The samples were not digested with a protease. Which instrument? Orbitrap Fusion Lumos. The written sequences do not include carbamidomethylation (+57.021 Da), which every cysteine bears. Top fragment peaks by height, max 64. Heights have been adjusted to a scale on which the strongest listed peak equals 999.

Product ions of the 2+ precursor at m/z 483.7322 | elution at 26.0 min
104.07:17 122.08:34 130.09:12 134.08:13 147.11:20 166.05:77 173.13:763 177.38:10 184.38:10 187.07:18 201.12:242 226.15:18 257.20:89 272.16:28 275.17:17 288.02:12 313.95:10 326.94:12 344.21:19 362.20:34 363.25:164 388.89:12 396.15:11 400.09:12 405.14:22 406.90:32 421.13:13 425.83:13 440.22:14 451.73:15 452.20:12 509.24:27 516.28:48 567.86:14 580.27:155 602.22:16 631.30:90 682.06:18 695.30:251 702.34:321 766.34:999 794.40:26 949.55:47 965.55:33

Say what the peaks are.
147.11  y1 +K
275.17  y2 +Q
362.20  y3 +S
509.24  y4 +M(+15.99)
580.27  y5 +A
695.30  y6 +D
766.34  y7 +A
440.22  y8^2+ +L
201.12  b2 +SL
272.16  b3 +A
130.09  y1-17
516.28  y5-64
631.30  y6-64
702.34  y7-64
173.13  a2
451.73  precursor-64^2+
187.07  int. AD
405.14  int. ADAM(+15.99)

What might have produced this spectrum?
SLADAM(+15.99)SQK
Match confidence: 0.99

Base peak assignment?
The annotation at m/z 766.34 is y7, which stands for the last 7 residues (ADAMSQK), charge 1+.

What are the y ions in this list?
y1, y2, y3, y4, y5, y6, y7 and y8.